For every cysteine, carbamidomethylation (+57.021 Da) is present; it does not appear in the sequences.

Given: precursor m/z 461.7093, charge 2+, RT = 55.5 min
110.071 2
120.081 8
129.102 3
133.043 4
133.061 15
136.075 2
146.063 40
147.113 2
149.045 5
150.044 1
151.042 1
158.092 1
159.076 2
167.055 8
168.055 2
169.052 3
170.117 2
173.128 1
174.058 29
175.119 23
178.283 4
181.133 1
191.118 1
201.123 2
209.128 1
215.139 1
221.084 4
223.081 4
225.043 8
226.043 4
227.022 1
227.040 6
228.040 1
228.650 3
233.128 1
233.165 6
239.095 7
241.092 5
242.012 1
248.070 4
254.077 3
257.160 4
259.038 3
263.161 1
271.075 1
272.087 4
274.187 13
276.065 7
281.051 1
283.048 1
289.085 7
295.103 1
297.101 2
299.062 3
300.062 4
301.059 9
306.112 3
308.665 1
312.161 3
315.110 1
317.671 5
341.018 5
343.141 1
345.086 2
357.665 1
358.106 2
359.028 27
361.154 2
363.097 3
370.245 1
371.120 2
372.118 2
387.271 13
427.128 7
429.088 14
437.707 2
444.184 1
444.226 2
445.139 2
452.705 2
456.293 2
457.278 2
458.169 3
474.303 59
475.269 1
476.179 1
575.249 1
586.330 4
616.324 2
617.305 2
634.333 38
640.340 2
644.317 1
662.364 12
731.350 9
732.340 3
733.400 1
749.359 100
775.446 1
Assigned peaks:
- y6+, 749.359
- y4+, 474.303
- a1+, 146.063
- y5+, 634.333
- b1+, 174.058
- y1+, 175.119
- y3+, 387.271
- y2+, 274.187
- y6-H2O+, 731.350
- internal DC, 276.065
- b2+, 289.085
- y5++, 317.671
- internal CS, 248.070
- C(cam) immonium, 133.043
- y2-NH3+, 257.160
- y4-H2O++, 228.650
- y6-NH3+, 732.340
- internal DCS, 363.097
- internal DCS-H2O, 345.086
- p-H2O++, 452.705
- y4-H2O+, 456.293
- y5-NH3+, 617.305
- y5-H2O+, 616.324
- y4-NH3+, 457.278
- internal SL, 201.123
- internal CSL, 361.154
- internal DCSL, 476.179
- y1-NH3+, 158.092
- y5-H2O++, 308.665
- internal SL-CO, 173.128
- b2-H2O+, 271.075
- y3-NH3+, 370.245
- internal CSL-H2O, 343.141
Shortlist: {"(ac)-MDCSLVR": 0.99}
Calculated mass: 921.4048 Da; Bond coverage: 6 of 6; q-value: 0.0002; Neutral mass: 921.404 Da; Residues whose order the peaks leave open: none

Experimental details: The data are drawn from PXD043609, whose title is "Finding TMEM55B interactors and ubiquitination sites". Species of origin: Homo sapiens. Sample conditions: strain: U2OS; material: cells; genotype: overexpression of TMEM55B-GFP; extract: GFP immunoprecipitation, gel bands. For digestion, trypsin was used. The instrument in this experiment was Orbitrap Fusion Lumos; ions were fragmented by HCD.